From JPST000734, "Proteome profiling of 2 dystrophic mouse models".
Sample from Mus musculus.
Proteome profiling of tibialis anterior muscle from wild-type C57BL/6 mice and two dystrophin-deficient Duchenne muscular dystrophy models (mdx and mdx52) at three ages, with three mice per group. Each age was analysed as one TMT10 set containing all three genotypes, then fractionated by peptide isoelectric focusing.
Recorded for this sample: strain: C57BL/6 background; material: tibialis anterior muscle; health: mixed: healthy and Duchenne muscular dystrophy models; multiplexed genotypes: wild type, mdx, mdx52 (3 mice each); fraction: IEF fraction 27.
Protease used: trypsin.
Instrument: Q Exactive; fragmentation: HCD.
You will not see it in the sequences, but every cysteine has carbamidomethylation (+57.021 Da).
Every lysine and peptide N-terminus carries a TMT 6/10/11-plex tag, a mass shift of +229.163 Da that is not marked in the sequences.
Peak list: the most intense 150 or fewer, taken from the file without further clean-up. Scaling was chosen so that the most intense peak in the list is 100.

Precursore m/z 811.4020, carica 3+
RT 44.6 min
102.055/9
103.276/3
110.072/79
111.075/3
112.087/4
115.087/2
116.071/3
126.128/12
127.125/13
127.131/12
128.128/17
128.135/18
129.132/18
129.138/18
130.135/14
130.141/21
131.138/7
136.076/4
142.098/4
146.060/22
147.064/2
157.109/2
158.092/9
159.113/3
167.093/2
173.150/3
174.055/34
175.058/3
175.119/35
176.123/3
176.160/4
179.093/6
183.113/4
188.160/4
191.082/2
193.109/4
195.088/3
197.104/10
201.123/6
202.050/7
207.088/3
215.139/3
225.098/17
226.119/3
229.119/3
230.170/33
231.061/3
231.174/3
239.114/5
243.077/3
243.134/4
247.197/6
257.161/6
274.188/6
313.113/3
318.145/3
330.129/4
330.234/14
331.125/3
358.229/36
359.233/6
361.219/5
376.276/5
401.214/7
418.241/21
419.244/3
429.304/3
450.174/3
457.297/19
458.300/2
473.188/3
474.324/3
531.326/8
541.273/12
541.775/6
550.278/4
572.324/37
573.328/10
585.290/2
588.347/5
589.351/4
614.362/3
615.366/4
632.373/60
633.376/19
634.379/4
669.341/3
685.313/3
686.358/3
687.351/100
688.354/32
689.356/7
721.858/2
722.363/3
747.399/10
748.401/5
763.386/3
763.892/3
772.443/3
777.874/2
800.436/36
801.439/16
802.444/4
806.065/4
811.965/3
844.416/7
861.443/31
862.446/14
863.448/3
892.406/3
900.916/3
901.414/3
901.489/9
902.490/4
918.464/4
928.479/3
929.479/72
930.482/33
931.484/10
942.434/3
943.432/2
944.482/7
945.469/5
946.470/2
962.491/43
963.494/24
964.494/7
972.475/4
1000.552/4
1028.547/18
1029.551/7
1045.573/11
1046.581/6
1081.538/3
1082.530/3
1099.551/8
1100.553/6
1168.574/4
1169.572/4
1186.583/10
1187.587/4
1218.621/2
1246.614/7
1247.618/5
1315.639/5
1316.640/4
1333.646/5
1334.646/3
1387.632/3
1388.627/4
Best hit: QVDDLEVW(diox)SHTNDTIGSVR 90%
Mods: dioxidation on W8; Molecular formula: C100[13C]4H163N28[15N]O38; Calculated mass: 2431.1818 Da; Mass error: +1.0 ppm; Intensity explained: 86%; Backbone bonds with an ion: 18 of 18; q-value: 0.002
Peak assignments:
687.351  b(4)
110.072  imm. H
929.479  b(6)
632.373  y(6)
962.491  y(9)
572.324  b(3)
800.436  b(5)
358.229  b(1)
175.119  y(1)
230.170  whole tag
930.482  b(6) isotope
688.354  b(4) isotope
861.443  y(8)
963.494  y(9) isotope
130.141  reporter
418.241  y(4)
633.376  y(6) isotope
457.297  b(2)
129.132  reporter
1028.547  b(7)
129.138  reporter
128.135  reporter
128.128  reporter
225.098  internal SH
801.439  b(5) isotope
130.135  reporter
330.234  a(1)
862.446  y(8) isotope
127.125  reporter
126.128  reporter
541.273  y(10)-H2O^2+
127.131  reporter
747.399  y(7)
197.104  internal SH-CO
573.328  b(3) isotope
931.484  b(6) 2nd isotope
1186.583  y(11)
102.055  imm. E
901.489  a(6)
158.092  y(1)-NH3
1099.551  y(10)
531.326  y(5)
1246.614  b(8)
131.138  reporter
401.214  y(4)-NH3
964.494  y(9) 2nd isotope
689.356  b(4) 2nd isotope
1029.551  b(7) isotope
844.416  y(8)-NH3
944.482  y(9)-H2O
257.161  y(2)-NH3
274.188  y(2)
541.775  y(10)-H2O^2+ isotope
359.233  b(1) isotope
201.123  internal DL-CO
1100.553  y(10) isotope
239.114  internal HT
945.469  y(9)-NH3
748.401  y(7) isotope
361.219  y(3)
1315.639  b(9)-H2O
1333.646  b(9)
1247.618  b(8) isotope
243.134  internal LE
1388.627  y(12)-NH3 isotope
902.490  a(6) isotope
550.278  y(10)^2+
1187.587  y(11) isotope
802.444  b(5) 2nd isotope
1168.574  y(11)-H2O
1316.640  b(9)-H2O isotope
330.129  internal VDD
1000.552  a(7)
634.379  y(6) 2nd isotope
112.087  imm. R-NH3
1169.572  y(11)-H2O isotope
429.304  a(2)
1387.632  y(12)-NH3
1334.646  b(9) isotope
863.448  y(8) 2nd isotope
1081.538  y(10)-H2O
419.244  y(4) isotope
614.362  y(6)-H2O
318.145  internal VW(diox)
892.406  b(13)-NH3^2+
207.088  internal SH-H2O
111.075  imm. H isotope
313.113  internal TND-H2O
900.916  b(13)^2+
176.123  y(1) isotope
942.434  b(14)-H2O^2+
331.125  internal TND
901.414  b(13)^2+ isotope
669.341  b(4)-H2O
229.119  internal DL
473.188  internal DDLE
231.174  whole tag isotope
231.061  internal DD
772.443  a(5)
215.139  internal TI
458.300  b(2) isotope
946.470  y(9)-NH3 isotope
157.109  y(1)-H2O
777.874  b(11)-NH3^2+
1218.621  a(8)